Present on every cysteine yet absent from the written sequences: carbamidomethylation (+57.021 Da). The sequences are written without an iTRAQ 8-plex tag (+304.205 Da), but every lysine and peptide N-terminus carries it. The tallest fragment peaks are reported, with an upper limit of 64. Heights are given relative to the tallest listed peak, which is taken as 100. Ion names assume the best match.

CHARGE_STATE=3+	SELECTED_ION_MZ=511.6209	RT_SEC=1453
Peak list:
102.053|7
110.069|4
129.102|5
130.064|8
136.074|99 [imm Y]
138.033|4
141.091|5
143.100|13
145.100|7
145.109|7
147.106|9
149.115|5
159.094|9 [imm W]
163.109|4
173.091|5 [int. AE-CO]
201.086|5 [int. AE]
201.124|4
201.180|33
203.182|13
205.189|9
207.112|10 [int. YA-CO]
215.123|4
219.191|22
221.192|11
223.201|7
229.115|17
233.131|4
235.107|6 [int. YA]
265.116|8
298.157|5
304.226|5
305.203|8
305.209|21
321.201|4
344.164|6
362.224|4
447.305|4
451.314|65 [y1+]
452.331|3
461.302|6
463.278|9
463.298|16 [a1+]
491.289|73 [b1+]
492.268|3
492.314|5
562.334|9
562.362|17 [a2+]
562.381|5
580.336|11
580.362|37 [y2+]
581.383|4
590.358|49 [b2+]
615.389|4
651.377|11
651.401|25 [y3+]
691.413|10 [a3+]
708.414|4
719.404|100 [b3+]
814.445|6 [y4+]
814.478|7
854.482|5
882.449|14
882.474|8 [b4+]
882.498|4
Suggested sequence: WVEYAEK
Match probability: 0.99
Close rivals: none found
Elemental formula: C58[13C]14H109N15[15N]2O19; Share of listed intensity explained: 59%; Bond coverage: 6 of 6; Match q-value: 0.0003; Precursor neutral mass: 1531.841 Da

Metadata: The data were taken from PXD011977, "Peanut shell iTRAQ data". Sample organism: Arachis hypogaea. Sample conditions: run type: fraction series; material: shell; extract: high-pH reversed-phase peptide fraction; itraq channels: mixed treatment conditions. Protease for the digest: trypsin. Spectrometer: TripleTOF 5600.